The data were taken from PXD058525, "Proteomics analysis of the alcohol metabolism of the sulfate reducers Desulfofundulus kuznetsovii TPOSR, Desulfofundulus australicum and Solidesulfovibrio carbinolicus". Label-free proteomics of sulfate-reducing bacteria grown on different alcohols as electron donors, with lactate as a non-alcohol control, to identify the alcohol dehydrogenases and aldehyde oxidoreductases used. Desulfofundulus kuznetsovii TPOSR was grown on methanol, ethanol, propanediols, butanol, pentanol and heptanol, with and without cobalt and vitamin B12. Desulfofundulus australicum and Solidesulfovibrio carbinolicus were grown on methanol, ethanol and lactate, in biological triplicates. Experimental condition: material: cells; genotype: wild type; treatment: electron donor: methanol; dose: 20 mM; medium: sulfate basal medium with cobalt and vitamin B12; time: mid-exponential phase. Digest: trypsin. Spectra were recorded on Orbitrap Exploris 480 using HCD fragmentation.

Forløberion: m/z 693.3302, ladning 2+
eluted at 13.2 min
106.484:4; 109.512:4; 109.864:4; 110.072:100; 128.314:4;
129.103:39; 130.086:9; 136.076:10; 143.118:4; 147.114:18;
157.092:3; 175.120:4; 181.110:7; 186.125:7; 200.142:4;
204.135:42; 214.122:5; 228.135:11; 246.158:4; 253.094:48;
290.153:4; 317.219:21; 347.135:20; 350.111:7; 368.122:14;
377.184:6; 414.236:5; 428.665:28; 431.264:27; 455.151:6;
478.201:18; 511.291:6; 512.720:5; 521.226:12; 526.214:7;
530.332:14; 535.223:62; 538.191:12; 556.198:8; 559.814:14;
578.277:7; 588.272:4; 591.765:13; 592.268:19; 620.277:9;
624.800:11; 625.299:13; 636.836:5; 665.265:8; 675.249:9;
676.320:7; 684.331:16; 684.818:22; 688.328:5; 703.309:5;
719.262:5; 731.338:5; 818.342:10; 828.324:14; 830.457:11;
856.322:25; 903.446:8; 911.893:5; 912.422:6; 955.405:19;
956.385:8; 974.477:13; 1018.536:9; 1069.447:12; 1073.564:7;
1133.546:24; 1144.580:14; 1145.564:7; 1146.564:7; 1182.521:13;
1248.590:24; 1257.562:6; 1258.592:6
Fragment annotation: 147.114 -> y1; 204.135 -> y2; 317.219 -> y3; 431.264 -> y4; 530.332 -> y5; 830.457 -> y7; 1018.536 -> y9; 1248.590 -> y11; 624.800 -> y11++; 253.094 -> b2; 368.122 -> b3; 455.151 -> b4; 556.198 -> b5; 347.135 -> b6++; 856.322 -> b7; 428.665 -> b7++; 955.405 -> b8; 478.201 -> b8++; 1069.447 -> b9; 535.223 -> b9++; 1182.521 -> b10; 591.765 -> b10++; 620.277 -> b11++; 129.103 -> y1-H2O; 130.086 -> y1-NH3; 186.125 -> y2-H2O; 414.236 -> y4-NH3; 350.111 -> b3-H2O; 538.191 -> b5-H2O; 675.249 -> b6-H2O; 526.214 -> b9-H2O++; 684.331 -> parent-H2O++; 684.818 -> parent-NH3++; 200.142 -> internal NL-CO; 214.122 -> internal VN; 228.135 -> internal NL; 377.184 -> internal YVN; 110.072 -> Imm-H; 136.076 -> Imm-Y; 592.268 -> b10++ M+1; 625.299 -> y11++ M+1
Match: HDDSTHYVNLGK
Confidence: very high
Other possibilities: n/a
Chemical formula: C59H88N18O21
Calculated mass: 1384.6371 Da
Precursor mass error: +6.3 ppm
Matched intensity: 75%
Cleavages seen: 11 of 11
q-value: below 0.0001
Protein match: Uncharacterized protein (C3Y92_15560, A0A4P6HT14)
Location: 8-19
Precursor neutral mass: 1384.646 Da
Order not shown by the fragments: none